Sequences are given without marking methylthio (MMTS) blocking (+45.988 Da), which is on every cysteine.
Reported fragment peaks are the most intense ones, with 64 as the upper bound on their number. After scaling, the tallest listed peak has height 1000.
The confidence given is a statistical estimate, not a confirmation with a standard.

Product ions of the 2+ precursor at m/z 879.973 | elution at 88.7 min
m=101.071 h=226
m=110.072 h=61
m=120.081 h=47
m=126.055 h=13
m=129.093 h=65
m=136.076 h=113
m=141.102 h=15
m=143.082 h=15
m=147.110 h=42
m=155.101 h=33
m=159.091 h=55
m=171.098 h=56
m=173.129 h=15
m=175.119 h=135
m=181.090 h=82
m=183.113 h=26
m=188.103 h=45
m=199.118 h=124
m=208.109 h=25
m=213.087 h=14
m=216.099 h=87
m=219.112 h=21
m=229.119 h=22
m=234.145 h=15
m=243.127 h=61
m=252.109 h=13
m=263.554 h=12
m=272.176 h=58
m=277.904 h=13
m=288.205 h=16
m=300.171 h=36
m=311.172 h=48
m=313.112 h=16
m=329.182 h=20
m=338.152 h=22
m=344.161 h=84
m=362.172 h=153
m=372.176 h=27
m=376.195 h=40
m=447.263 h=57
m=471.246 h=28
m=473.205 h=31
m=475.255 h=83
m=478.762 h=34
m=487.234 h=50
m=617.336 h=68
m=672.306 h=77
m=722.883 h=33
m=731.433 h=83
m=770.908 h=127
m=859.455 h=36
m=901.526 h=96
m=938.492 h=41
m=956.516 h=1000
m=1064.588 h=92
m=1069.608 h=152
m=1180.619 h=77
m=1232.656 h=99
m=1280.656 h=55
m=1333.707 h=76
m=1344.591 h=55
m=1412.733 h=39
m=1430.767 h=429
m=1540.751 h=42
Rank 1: ISQPTYIPTQQDVLR (high, 99%)
Calculated monoisotopic mass: 1757.9312 Da
Intensity explained: 63%
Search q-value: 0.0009
Neutral mass: 1757.931 Da
Residues whose order the peaks leave open: I1-Q3, T9-V13
Ion assignments: 175.119 [y1] | 288.205 [y2] | 859.455 [y7] | 956.516 [y8] | 478.762 [y8 2+] | 1069.608 [y9] | 1232.656 [y10] | 1333.707 [y11] | 1430.767 [y12] | 329.182 [b3] | 938.492 [y8-H2O] | 1412.733 [y12-H2O] | 770.908 [y13-H2O 2+] | 183.113 [b2-H2O] | 311.172 [b3-H2O] | 173.129 [a2] | 188.103 [internal-SQ-CO] | 216.099 [internal-SQ] | 344.161 [internal-PTY-H2O] | 362.172 [internal-PTY] | 475.255 [internal-PTYI] | 101.071 [imm(Q)] | 136.076 [imm(Y)]

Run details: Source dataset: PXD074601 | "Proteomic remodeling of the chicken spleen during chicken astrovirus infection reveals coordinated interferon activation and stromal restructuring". The sample was taken from Gallus gallus. Experimental condition: strain: specific-pathogen-free White Leghorn; material: spleen; time: 4 days post-infection. Digestion of the proteins employed trypsin. Spectra from Q Exactive.